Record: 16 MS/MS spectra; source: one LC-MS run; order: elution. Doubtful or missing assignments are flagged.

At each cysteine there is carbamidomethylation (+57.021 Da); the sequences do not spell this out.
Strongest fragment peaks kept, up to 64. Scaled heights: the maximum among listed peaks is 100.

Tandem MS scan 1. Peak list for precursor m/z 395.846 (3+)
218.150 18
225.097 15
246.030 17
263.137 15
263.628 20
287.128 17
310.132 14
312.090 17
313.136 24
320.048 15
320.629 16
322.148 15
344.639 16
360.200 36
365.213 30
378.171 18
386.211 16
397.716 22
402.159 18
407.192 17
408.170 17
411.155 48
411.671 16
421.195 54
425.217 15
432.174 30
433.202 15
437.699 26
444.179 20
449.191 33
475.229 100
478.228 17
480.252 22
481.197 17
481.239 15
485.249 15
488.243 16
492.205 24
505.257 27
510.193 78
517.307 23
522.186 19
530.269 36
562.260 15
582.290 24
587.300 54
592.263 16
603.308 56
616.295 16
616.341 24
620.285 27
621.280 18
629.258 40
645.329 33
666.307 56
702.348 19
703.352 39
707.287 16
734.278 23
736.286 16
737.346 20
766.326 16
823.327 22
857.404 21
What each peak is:
- 666.31: y6
- 421.20: a4
- 411.16: b8++
- 449.19: b4
- 365.21: y3
- 437.70: y8++
- 480.25: y4
- 737.35: y7
- 218.15: y2
- 402.16: b8-H2O++
- 344.64: b7-H2O++
- 592.26: y5-NH3
- 225.10: b4++
Suggested sequence: SSHHAGEDFAK, probability 98%

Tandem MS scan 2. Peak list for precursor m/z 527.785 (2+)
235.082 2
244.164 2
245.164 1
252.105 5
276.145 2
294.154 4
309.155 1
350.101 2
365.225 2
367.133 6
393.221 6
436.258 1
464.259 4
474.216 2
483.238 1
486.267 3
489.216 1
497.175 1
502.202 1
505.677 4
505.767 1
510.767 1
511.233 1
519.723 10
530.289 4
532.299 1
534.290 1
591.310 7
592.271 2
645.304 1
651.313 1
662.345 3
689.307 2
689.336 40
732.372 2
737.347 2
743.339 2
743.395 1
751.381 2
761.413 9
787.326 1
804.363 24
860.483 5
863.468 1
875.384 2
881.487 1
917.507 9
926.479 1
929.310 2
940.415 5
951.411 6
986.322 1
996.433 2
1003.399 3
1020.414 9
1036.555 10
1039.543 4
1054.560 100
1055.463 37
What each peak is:
- 1054.56: parent
- 917.51: y11
- 761.41: y9
- 591.31: y7
- 393.22: b4
- 860.48: y10
- 294.15: b3
- 464.26: b5
- 662.35: y8
- 732.37: b9-H2O
- 276.15: b3-H2O
- 534.29: y6
- 743.40: y9-H2O
Suggested sequence: HGVVAGATGTGK, probability 90%

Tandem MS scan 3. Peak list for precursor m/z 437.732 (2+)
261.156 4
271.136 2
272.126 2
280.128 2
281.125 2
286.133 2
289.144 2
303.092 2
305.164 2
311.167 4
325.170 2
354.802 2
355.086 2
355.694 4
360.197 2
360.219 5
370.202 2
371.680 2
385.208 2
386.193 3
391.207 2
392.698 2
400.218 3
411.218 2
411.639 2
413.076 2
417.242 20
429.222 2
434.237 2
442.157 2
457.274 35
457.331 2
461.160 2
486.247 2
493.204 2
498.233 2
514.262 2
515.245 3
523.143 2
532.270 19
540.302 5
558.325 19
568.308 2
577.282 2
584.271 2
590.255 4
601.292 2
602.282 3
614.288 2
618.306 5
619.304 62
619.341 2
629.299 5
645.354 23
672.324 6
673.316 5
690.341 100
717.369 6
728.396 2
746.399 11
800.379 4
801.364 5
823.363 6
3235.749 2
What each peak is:
- 457.27: y5
- 645.35: y7
- 558.33: y6
- 746.40: y8
- 360.22: y4
- 261.16: y3
- 400.22: y9-H2O++
- 515.25: b6
- 385.21: int. STPV
- 429.22: parent-NH3++
- 728.40: y8-H2O
Suggested sequence: GATSTPVGGK, probability 99%
Probable second peptide in the scan: GQASDIER (2+, m/z 438.21): y3 417.24, y4 532.27, y5 619.30, y6 690.34

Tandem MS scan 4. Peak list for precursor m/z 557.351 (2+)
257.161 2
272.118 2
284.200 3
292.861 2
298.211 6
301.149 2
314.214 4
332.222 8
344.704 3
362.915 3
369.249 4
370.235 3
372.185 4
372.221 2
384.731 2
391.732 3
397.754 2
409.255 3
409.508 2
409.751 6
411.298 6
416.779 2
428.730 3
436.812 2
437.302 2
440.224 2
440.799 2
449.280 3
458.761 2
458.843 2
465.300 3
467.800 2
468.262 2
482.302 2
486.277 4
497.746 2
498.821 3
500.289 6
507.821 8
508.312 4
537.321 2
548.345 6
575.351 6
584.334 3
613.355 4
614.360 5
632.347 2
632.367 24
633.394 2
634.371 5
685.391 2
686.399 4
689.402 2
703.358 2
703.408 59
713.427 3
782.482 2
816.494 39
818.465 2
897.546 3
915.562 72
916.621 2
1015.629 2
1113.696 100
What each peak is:
- 1113.70: parent
- 915.56: y9
- 703.41: y7
- 816.49: y8
- 632.37: y6
- 507.82: y10++
- 548.35: parent-H2O++
- 411.30: b4
- 575.35: y5
- 298.21: b3
- 614.36: y6-H2O
- 372.19: int. AGKD
- 897.55: y9-H2O
- 449.28: y9-H2O++
- 498.82: y10-H2O++
- 301.15: int. GKD
- 372.22: int. KDK
- 685.39: y7-H2O
- 782.48: b8
- 257.16: int. AGK
Suggested sequence: VVVLAGKDKGK, probability 99%

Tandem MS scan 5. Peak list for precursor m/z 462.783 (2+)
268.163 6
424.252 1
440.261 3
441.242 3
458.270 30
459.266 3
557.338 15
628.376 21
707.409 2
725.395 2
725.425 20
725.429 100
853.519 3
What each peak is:
- 725.43: y7
- 458.27: y4
- 628.38: y6
- 557.34: y5
- 268.16: int. PAV
- 853.52: y8
- 441.24: y4-NH3
- 440.26: y4-H2O
- 707.41: y7-H2O
Suggested sequence: AKPAVPVSR, probability 99%

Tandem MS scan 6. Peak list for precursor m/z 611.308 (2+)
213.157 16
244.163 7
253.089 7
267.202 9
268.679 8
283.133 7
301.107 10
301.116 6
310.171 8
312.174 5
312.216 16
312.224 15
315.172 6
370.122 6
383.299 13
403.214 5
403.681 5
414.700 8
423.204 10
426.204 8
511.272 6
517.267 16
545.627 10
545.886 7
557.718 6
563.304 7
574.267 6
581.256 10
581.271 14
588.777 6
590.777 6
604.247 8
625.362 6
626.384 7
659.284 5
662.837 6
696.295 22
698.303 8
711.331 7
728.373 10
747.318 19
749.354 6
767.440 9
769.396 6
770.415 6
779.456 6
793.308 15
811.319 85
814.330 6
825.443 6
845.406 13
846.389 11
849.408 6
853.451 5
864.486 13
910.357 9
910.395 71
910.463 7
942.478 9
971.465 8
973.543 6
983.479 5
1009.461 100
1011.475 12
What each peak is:
- 1009.46: y9
- 811.32: y7
- 910.40: y8
- 696.30: y6
- 747.32: y7-CH4SO
- 213.16: b2
- 312.22: b3
- 793.31: y7-H2O
- 581.27: y5
- 846.39: y8-CH4SO
- 423.20: y3
- 728.37: b7
Suggested sequence: VLVVDDSATM[Oxidation]R, probability 99%

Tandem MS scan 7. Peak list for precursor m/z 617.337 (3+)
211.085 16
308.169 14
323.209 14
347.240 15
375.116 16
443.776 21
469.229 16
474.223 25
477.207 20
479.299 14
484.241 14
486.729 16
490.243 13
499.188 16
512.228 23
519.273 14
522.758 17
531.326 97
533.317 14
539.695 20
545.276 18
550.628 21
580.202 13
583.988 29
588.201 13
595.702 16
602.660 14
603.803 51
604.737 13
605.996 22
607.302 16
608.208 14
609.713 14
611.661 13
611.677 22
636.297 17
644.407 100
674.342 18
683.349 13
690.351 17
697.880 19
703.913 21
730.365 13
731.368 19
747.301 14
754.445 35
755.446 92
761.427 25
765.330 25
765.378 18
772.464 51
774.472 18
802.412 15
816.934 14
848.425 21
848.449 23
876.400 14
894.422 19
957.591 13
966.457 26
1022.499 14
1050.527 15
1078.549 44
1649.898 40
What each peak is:
- 644.41: y7
- 531.33: y6
- 755.45: y8-NH3
- 772.46: y8
- 603.80: b11++
- 1078.55: b10
- 1649.90: y16
- 474.22: b9-H2O++
- 894.42: b8
- 816.93: y16-NH3++
- 876.40: b8-H2O
- 611.66: parent-NH3+++
Suggested sequence: TVEKDGYTALQLGAGAKK, probability 90%

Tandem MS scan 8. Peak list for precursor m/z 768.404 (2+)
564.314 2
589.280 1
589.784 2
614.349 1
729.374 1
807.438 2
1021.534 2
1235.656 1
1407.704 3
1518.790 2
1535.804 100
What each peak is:
- 1535.80: parent
- 1407.70: y12
- 564.31: y4
- 807.44: y6
- 1021.53: y8
- 729.37: b7
- 1235.66: y10
- 614.35: b6
Suggested sequence: KGDTIVDKDEFIR, probability 90%

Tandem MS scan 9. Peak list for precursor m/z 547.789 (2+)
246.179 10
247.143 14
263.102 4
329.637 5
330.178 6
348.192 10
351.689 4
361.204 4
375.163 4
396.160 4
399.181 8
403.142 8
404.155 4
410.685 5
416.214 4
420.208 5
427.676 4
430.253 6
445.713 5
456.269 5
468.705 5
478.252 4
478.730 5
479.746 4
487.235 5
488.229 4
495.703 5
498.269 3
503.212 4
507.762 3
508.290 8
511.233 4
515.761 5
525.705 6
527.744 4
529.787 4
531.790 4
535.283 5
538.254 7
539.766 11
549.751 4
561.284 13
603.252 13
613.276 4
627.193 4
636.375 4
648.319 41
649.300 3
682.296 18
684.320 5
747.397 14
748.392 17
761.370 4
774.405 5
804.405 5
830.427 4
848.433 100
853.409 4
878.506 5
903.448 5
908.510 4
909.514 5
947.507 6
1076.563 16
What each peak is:
- 848.43: y8
- 648.32: y6
- 247.14: b2
- 747.40: y7
- 561.28: y5
- 348.19: b3
- 246.18: y2
- 403.14: int. SEAD
- 947.51: y9
- 330.18: b3-H2O
- 830.43: y8-H2O
- 361.20: y3
- 416.21: y8-NH3++
Suggested sequence: FVTVSEADVK, probability 99%

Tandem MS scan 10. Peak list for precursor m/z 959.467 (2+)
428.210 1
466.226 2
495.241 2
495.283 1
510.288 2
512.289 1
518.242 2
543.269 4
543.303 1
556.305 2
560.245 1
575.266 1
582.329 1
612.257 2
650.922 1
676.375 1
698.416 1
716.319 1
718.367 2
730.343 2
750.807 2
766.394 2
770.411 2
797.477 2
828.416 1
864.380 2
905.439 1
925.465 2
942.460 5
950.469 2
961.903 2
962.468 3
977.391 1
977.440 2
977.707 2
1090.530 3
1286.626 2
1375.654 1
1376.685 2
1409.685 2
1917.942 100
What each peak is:
- 543.27: b6
- 1090.53: y10
- 766.39: y15++
- 950.47: parent-H2O++
- 977.44: y9
- 718.37: y6
- 510.29: y4
- 1286.63: y12-H2O
- 828.42: b9
- 1375.65: y13
Suggested sequence: GIDTGVADVIGSDHAPHTR, probability 90%

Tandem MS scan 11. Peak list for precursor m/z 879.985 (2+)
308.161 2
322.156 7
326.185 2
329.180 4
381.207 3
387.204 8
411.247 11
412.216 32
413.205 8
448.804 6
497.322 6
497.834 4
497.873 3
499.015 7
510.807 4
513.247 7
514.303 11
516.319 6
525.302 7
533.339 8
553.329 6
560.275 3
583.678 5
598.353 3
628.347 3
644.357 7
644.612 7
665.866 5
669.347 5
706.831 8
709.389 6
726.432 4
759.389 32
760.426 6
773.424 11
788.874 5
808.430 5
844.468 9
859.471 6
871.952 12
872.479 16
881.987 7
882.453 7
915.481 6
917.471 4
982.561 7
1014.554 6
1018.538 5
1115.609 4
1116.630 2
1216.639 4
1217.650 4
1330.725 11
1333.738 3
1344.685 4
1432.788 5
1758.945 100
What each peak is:
- 1758.95: parent
- 759.39: y6
- 412.22: b4-H2O
- 514.30: y4
- 844.47: b8
- 387.20: int. VGVM
- 413.21: b4-NH3
- 525.30: b5-H2O
- 982.56: b10-H2O
- 644.36: b6
- 915.48: y8
- 1014.55: y9
- 329.18: b3
- 1115.61: y10
- 1216.64: y11
- 1217.65: y11 isotope
- 628.35: y5
Suggested sequence: SQLTLTTVGVMNPNKR, probability 50% / SQLTITTVGVMNPNKR, probability 50%
Leucine and isoleucine cannot be told apart here.

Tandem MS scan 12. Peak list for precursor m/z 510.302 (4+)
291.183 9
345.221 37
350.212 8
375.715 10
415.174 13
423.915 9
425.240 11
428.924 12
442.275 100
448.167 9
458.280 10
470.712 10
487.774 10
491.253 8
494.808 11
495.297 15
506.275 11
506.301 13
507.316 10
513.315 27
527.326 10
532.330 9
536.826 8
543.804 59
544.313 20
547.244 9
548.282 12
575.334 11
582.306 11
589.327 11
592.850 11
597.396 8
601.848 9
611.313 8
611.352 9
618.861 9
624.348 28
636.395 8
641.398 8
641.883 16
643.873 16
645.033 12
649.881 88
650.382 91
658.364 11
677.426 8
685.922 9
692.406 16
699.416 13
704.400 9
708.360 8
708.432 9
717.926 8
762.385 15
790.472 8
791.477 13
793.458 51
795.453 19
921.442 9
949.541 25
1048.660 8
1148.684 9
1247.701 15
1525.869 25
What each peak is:
- 442.28: y4
- 650.38: b12++ isotope
- 649.88: b12++
- 345.22: y3
- 624.35: y6-NH3
- 513.32: y5
- 1525.87: b14
- 692.41: int. PIRPLD
- 506.30: b5
- 699.42: b13++
- 425.24: y4-NH3
- 611.35: y11++
- 704.40: b7
- 350.21: b3
Suggested sequence: VLHGVTPIRPLDVQAPAVR, probability 90%

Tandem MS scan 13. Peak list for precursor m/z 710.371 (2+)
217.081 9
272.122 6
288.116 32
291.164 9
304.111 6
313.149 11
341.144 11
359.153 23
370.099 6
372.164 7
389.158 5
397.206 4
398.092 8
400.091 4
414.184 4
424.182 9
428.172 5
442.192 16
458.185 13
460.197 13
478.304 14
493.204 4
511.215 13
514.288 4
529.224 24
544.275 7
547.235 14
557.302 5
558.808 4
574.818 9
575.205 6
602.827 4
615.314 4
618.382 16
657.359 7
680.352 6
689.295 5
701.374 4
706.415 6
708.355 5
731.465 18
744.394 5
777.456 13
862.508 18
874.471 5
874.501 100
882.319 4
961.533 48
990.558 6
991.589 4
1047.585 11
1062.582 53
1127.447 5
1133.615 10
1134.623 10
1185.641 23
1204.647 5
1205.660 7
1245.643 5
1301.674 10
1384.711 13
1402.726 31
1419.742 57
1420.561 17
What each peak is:
- 1419.74: parent
- 862.51: y8
- 731.47: y7
- 618.38: y6
- 1047.59: y10
- 291.16: y3
- 574.82: y11++
- 272.12: b3
- 990.56: y9
- 689.30: b7
- 1245.64: y12-H2O
- 701.37: parent-H2O++
Suggested sequence: VGDTGQMLTLIGSK, probability 90%
Probable second peptide in the scan: TDAATSPALDFIAK (2+, m/z 710.87): b2 217.08, b3 288.12, b4 359.15, y4 478.30, b6 547.24, y6 706.42, y8 874.50, y9 961.53, y10 1062.58, y11 1133.62

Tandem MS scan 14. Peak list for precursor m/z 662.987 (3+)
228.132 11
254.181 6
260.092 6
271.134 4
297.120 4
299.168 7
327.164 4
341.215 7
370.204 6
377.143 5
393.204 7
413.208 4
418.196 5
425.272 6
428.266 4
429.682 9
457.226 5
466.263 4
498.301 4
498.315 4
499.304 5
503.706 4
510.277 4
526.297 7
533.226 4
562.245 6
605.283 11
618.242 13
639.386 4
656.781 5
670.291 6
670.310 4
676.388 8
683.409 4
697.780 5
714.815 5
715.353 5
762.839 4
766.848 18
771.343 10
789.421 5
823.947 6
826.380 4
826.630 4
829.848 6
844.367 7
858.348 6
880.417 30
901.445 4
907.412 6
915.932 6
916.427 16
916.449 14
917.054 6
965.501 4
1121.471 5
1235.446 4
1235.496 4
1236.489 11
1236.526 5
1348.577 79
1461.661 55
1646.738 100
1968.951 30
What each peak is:
- 1646.74: y15
- 1348.58: y12
- 1461.66: y13
- 880.42: y16++
- 766.85: y14++
- 618.24: y11++
- 228.13: b3
- 771.34: y7
- 429.68: y8++
- 341.22: b4
- 526.30: b6
- 670.29: y6
- 915.93: y17++
- 907.41: y17-NH3++
- 418.20: y4
- 457.23: int. LLDD
- 533.23: y5
- 1235.50: y11
- 639.39: b7
- 498.30: a6
- 965.50: b10-NH3
Suggested sequence: GVAINALLDDFSTHDDGAR, probability 99%

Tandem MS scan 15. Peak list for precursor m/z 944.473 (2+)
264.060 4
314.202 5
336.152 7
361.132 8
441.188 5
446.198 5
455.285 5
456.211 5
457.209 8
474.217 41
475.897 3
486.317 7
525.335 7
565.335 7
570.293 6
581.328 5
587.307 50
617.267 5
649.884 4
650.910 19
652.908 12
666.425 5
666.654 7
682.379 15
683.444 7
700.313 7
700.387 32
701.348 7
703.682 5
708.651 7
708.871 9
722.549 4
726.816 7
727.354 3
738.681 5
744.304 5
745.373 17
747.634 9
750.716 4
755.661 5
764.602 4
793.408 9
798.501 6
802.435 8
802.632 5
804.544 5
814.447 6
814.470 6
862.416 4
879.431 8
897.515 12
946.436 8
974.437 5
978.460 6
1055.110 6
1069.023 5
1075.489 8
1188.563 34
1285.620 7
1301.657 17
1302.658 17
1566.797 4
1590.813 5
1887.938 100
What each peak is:
- 1887.94: parent
- 587.31: b6
- 474.22: b5
- 1188.56: y10
- 700.39: b7
- 1302.66: y11 isotope
- 1301.66: y11
- 682.38: b7-H2O
- 1075.49: y9
- 361.13: b4
- 456.21: b5-H2O
- 974.44: y8
- 1566.80: y14-H2O
- 727.35: y6-NH3
Suggested sequence: DTSGLILITDDGDFLHR, probability 90%

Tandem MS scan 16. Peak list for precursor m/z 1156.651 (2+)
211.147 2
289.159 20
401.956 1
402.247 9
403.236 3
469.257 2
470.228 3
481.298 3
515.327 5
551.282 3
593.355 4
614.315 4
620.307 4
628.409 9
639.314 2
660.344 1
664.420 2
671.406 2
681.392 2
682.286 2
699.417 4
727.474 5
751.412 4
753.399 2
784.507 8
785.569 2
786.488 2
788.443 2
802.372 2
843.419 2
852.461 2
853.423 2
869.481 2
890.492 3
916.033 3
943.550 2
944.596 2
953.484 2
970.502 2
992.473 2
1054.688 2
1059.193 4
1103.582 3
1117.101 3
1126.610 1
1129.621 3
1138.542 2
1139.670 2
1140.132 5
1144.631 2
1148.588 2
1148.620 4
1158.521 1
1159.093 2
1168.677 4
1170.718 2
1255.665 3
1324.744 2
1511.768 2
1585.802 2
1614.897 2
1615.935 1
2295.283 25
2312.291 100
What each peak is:
- 2312.29: parent
- 289.16: y3
- 628.41: y6
- 402.25: y4
- 784.51: y8
- 515.33: y5
- 727.47: y7
- 699.42: b7
- 1168.68: y12
- 869.48: b9-H2O
- 671.41: a7
- 681.39: b7-H2O
- 1324.74: y14
- 1144.63: b12
- 1511.77: b16-NH3
- 970.50: b10-H2O
- 1585.80: b17
- 1126.61: b12-H2O
Suggested sequence: VTNLGTLSTTGVNNGVGVLIIGGR, probability 90%

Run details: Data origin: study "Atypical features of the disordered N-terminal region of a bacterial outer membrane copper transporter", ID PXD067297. Taxonomy: Caulobacter vibrioides NA1000. Protease: trypsin. For these measurements the instrument was timsTOF Pro.